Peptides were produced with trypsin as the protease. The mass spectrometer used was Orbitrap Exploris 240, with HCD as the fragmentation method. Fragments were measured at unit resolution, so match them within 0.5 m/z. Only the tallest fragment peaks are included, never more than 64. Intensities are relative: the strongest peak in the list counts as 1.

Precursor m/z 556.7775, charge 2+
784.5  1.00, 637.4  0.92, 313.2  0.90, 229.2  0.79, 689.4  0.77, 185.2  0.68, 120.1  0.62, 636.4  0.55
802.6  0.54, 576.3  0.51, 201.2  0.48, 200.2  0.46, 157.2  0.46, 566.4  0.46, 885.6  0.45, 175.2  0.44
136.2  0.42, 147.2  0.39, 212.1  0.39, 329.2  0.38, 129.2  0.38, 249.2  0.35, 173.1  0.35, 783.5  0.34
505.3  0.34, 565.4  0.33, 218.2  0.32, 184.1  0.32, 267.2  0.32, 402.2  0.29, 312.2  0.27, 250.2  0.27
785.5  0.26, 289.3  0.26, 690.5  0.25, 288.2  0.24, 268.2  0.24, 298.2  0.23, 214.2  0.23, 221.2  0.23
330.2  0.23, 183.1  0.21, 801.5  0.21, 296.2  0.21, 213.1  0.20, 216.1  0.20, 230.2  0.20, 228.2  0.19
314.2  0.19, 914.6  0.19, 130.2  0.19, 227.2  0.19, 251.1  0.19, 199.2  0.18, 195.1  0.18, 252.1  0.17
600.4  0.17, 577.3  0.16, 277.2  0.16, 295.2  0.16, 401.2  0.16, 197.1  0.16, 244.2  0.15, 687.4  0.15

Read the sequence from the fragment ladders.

The uncharged mass of the precursor at m/z 556.7775 (2+) is 1111.540 Da.

From the C-terminus, the y series, with water plus one proton (19.018) as its origin:
y1 175.2: +156.2 = R
y2 288.2: +113.0 = L/I
y3 402.2: +114.0 = N
y4 565.4: +163.2 = Y
y5 636.4: +71.0 = A
y6 783.5: +147.1 = F
What is left from the last y ion to MH+: 329.0 = a gap (residues unknown)

These singly charged ions give only part of the sequence: {329.0}FAYNLR. Leu and Ile weigh the same, so both are written L.

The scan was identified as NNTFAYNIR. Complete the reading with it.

329.0 Da is NNT, whose residues add up to 329.134.
Total: 1111.541 Da calculated, 1111.540 Da from the precursor.

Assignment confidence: very strong, 99%
Peak identities:
  120.1 imm F
  136.2 imm Y
  157.2 y(1)-H2O
  175.2 y(1)
  201.2 a(2)
  212.1 b(2)-NH3
  229.2 b(2)
  288.2 y(2)
  312.2 b(3)-H2O
  313.2 b(3)-NH3
  402.2 y(3)
  565.4 y(4)
  636.4 y(5)
  783.5 y(6)